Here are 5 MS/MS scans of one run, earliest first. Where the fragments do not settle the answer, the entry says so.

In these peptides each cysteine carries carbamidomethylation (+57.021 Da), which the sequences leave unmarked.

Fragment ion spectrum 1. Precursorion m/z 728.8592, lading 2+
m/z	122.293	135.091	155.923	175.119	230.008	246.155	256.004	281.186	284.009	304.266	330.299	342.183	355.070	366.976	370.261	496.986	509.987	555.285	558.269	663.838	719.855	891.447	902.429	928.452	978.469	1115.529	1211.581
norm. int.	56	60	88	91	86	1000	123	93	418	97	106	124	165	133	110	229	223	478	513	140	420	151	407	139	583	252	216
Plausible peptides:
#1 MPIHSHAQPPDAR - 0.99
Elemental formula: C62H97N21O18S
Calculated mass: 1455.7041 Da
Precursor neutral mass: 1455.704 Da
Order not shown by the fragments: M1-I3, H6-Q8, P9-D11
Assigned peaks:
246.16	y2
978.47	y9
558.27	y10^2+
555.29	y5
719.86	p-H2O^2+
902.43	b8
1115.53	y10
1211.58	b11
891.45	y8
342.18	b3
175.12	y1

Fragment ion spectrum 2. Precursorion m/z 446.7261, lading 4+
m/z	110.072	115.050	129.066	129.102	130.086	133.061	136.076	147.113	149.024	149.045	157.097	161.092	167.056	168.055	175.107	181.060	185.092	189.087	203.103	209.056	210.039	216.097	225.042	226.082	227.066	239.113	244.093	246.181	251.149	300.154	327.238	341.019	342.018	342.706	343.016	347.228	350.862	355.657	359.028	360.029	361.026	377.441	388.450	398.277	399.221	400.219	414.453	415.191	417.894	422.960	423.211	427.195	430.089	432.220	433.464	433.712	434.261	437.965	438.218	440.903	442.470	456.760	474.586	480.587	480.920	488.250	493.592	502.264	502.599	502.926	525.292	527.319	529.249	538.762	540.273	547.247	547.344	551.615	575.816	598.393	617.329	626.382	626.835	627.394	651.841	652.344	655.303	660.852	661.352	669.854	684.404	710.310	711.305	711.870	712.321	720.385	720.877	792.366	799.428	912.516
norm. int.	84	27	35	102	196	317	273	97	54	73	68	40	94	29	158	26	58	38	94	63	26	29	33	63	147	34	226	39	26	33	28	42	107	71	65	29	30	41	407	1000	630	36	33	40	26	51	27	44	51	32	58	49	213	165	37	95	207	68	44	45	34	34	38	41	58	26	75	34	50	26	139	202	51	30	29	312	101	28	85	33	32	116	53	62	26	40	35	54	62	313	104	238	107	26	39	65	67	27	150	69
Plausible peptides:
#1 DQTTSTTHIN(+0.98)HISTVK - 0.99
Elemental formula: C74H122N22O29
Calculated mass: 1782.8748 Da
Precursor neutral mass: 1782.875 Da
Order not shown by the fragments: D1-Q2
Assigned peaks:
669.85	y12^2+
244.09	b2
434.26	y4
130.09	y1-NH3
799.43	y7
227.07	b2-NH3
525.29	y9^2+
684.40	y6
129.10	y1-H2O
547.34	y5
147.11	y1
575.82	y10^2+
110.07	imm. H
342.71	y6^2+
912.52	y8
720.39	y13^2+
226.08	b2-H2O
661.35	y12-H2O^2+ iso1
480.92	y13^3+ iso1
660.85	y12-H2O^2+
417.89	y11^3+
400.22	y7^2+
427.20	internal STTH
480.59	y13^3+
246.18	y2
456.76	y8^2+
442.47	p-NH3^4+
617.33	y11-H2O^2+
216.10	a2
347.23	y3
711.87	y13-NH3^2+

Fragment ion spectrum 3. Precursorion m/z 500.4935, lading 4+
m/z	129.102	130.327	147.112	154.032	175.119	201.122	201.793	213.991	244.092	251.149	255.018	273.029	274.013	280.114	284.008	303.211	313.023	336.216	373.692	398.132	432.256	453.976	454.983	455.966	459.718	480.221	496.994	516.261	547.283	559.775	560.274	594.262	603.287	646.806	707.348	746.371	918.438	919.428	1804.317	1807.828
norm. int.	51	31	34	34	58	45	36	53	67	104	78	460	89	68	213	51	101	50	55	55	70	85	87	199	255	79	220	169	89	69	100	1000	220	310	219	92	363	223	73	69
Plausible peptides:
#1 HINN(+0.98)NLSSSLGDAQDEKR - 0.50
#2 HIN(+0.98)NNLSSSLGDAQDEKR - 0.45
Precursor neutral mass: 1997.945 Da
Assigned peaks, assuming the first:
594.26	b5
918.44	y8
646.81	y12^2+
459.72	y8^2+
603.29	y11^2+
707.35	b6
516.26	y9^2+
251.15	b2
746.37	y6
547.28	y4
480.22	b4
432.26	y3
1807.83	b17-NH3
559.78	y10^2+
244.09	internal QD
175.12	y1
373.69	y6^2+
303.21	y2
201.12	internal LS

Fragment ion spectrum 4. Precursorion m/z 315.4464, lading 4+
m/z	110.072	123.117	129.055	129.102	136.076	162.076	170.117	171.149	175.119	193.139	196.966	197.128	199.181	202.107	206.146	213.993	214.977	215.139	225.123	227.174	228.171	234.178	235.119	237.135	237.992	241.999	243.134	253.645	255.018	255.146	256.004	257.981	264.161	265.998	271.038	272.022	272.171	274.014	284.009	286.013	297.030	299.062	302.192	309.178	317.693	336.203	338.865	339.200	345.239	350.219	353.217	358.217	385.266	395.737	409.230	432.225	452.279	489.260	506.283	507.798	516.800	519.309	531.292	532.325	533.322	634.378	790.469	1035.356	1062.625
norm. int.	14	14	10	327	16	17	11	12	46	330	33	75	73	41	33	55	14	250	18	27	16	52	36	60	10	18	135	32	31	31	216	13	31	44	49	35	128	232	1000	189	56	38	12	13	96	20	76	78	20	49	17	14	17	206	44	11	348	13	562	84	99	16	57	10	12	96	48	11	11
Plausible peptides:
#1 LLELGVKPHPR - 0.99
Elemental formula: C58H99N17O14
Calculated mass: 1257.7557 Da
Precursor neutral mass: 1257.756 Da
Order not shown by the fragments: G5-V6
Assigned peaks:
506.28	y4
452.28	y8^2+
395.74	y7^2+
272.17	y2
516.80	y9^2+
634.38	y5
317.69	y5^2+
507.80	y9-H2O^2+
199.18	a2
790.47	y7
175.12	y1
409.23	y3
253.65	y4^2+
264.16	y7^3+
255.15	y2-NH3
227.17	b2
110.07	imm. H
309.18	y5-NH3^2+
489.26	y4-NH3

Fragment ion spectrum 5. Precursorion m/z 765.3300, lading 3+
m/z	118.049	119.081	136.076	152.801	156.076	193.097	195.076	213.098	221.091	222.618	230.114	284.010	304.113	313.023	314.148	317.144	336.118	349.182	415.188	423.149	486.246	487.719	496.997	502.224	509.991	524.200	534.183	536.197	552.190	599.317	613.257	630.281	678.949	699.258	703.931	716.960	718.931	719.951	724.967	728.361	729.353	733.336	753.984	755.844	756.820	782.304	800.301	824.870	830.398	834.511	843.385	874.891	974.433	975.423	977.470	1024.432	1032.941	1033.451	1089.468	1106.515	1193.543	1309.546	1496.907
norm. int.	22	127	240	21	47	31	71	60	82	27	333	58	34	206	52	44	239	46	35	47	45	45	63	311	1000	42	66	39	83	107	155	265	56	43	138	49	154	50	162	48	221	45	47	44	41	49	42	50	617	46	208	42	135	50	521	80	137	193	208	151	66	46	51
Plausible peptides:
#1 TQSNDTSLDSGVDMN(+0.98)ELHSSR - 0.99
Elemental formula: C89H144N28O41S
Calculated mass: 2292.9764 Da
Precursor neutral mass: 2292.968 Da
Order not shown by the fragments: T1-Q2, N4-D5, T6-V12, S19-R21
Assigned peaks:
230.11	b2
1089.47	y9
843.39	y7
1033.45	y19^2+ iso1
1032.94	y19^2+
974.43	y8
599.32	y5
1024.43	y19-NH3^2+
728.36	y6
349.18	y3
486.25	y4
487.72	y8^2+
317.14	b3
874.89	y16^2+

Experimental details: The analysed material came from Homo sapiens. Enzyme used for proteolysis: trypsin. How were the ions fragmented? By HCD.